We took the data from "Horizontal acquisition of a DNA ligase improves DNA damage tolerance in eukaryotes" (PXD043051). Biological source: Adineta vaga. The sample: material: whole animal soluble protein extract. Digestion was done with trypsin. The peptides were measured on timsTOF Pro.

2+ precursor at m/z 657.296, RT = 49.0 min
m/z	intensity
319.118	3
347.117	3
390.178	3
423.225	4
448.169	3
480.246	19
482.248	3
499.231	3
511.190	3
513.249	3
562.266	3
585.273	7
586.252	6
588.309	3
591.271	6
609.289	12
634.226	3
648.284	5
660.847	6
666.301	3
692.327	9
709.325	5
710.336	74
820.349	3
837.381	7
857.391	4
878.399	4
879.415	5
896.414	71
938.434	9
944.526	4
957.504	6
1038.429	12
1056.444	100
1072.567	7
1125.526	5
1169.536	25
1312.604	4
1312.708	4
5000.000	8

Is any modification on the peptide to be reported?
Reportable modification: yes; carbamidomethylation on C4.

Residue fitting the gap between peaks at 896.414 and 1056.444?
The peaks are 160.030 apart, matching cysteine (C) with carbamidomethylation with residue mass 160.031.

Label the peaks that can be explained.
ion	m/z
y3 +FEK	423.23
y4 +G	480.25
y5 +E	609.29
y6 +T	710.34
y7 +W	896.41
y8 +C(+57.02)	1056.44
y9 +I	1169.54
y9^2	585.27
b9	1038.43
y5-H2O	591.27
y6-H2O	692.33
y7-H2O	878.40
b5-H2O	586.25
precursor-H2O^2	648.28
int(C(+57.02)W)	347.12
int(C(+57.02)WT)	448.17

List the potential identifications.
#1 GSIC(+57.02)WTEGFEK	99%

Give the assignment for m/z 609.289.
That's y5 at m/z 609.289, in other words the last 5 residues (EGFEK), charge 1+.

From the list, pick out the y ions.
y3, y4, y5, y6, y7, y8 and y9.